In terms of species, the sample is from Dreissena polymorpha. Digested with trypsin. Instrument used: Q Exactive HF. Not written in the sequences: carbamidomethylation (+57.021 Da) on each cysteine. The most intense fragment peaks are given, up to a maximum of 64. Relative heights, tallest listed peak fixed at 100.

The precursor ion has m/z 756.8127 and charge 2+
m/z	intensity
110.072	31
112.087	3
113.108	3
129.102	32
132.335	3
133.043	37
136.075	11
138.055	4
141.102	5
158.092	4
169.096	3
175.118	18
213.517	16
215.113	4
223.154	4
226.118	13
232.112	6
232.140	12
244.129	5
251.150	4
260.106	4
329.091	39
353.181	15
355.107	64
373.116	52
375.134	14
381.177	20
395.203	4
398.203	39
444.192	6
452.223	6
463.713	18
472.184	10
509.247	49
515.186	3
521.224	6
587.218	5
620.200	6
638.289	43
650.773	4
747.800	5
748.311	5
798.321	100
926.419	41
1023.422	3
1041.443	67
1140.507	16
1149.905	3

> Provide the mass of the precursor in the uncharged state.
Neutral mass = 2 × (m/z − 1.00728) = 1511.611 Da.

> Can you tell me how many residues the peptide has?
The peptide has 13 residues.

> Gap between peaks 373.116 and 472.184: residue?
Gap 99.068: valine (V), residue mass 99.068.

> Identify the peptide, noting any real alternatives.
[Gln->pyro-Glu]-QTCVDKCEGGYGR
Chance of being right: 0.99

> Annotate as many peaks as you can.
112.09 → immonium R-NH3
133.04 → immonium C(cam)
136.08 → immonium Y
158.09 → y1-NH3
175.12 → y1
215.11 → y2-NH3
232.11 → int(CV-CO)
232.14 → y2
244.13 → int(DK)
260.11 → int(CV)
355.11 → b3-H2O
373.12 → b3
375.13 → int(CVD)
395.20 → y3
444.19 → a4
452.22 → y4
463.71 → y8^2
472.18 → b4
509.25 → y5
521.22 → y9^2
587.22 → b5
638.29 → y6
650.77 → y11^2
747.80 → precursor-H2O^2
798.32 → y7
926.42 → y8
1023.42 → y9-H2O
1041.44 → y9
1140.51 → y10

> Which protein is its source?
Apple domain-containing protein (DPMN_062230, A0A9D4C9F4), residues 216 to 228.